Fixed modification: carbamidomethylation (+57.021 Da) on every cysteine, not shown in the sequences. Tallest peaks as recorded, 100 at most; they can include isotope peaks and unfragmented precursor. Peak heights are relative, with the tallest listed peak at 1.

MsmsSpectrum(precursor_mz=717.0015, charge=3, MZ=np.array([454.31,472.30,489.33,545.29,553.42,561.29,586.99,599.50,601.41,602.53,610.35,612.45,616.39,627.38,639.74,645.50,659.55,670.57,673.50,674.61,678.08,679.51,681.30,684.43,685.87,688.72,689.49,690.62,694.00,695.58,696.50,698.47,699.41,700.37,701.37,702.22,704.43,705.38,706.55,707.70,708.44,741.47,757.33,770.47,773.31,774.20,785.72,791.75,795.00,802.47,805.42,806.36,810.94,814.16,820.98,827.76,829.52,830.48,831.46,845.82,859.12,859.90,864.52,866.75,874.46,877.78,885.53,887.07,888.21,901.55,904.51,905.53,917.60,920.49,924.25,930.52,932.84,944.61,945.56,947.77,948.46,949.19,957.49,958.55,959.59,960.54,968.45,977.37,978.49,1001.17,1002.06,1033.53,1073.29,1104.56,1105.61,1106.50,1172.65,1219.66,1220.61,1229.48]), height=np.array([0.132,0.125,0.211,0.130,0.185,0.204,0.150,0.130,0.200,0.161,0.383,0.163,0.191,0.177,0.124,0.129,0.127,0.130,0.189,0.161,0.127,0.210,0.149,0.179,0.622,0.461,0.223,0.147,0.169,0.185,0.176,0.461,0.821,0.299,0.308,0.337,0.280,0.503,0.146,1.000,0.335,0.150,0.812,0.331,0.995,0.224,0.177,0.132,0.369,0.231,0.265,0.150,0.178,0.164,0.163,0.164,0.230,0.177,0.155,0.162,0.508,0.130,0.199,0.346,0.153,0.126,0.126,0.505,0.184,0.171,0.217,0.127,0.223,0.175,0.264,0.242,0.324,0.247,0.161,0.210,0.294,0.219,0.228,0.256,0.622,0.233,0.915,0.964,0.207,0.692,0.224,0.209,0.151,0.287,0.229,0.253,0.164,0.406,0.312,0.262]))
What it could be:
  NVAFEGTPNLEGFYDFNSK [0.99]
Calculated monoisotopic mass: 2147.9800 Da; Mass error: +1.2 ppm; Explained intensity: 29%; Cleavages seen: 11 of 18; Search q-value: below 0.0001; Measured neutral mass: 2147.983 Da; Order taken from the database: N1-V2, F4-E5, G6-N9, D15-F16, S18-K19
Assignments:
| m/z | ion |
|---|---|
| 561.29 | b5 |
| 586.99 | b11^2+ |
| 610.35 | y5 or y10^2+ |
| 688.72 | b13^2+ |
| 701.37 | b7-18 |
| 770.47 | b14^2+ |
| 773.31 | y6 |
| 774.20 | y6 isotope |
| 795.00 | y14^2+ |
| 901.55 | b16^2+ |
| 920.49 | y7 |
| 930.52 | b9 |
| 932.84 | y16^2+ |
| 958.55 | b17^2+ |
| 968.45 | y17^2+ |
| 977.37 | y8 |
| 978.49 | y8 isotope |
| 1106.50 | y9 |
| 1172.65 | b11 |
| 1219.66 | y10 |
| 1220.61 | y10 isotope |
| 1229.48 | b12 |

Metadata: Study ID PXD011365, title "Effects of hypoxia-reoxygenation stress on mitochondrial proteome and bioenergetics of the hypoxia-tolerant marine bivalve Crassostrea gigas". The biological material was derived from Magallana gigas. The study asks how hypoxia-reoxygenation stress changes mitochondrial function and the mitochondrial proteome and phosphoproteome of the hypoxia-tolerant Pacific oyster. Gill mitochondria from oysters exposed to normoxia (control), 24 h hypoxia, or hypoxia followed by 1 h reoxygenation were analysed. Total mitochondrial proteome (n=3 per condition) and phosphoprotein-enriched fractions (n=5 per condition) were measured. Proteins were digested with trypsin. Fragments were measured at unit resolution, so match them within 0.5 m/z.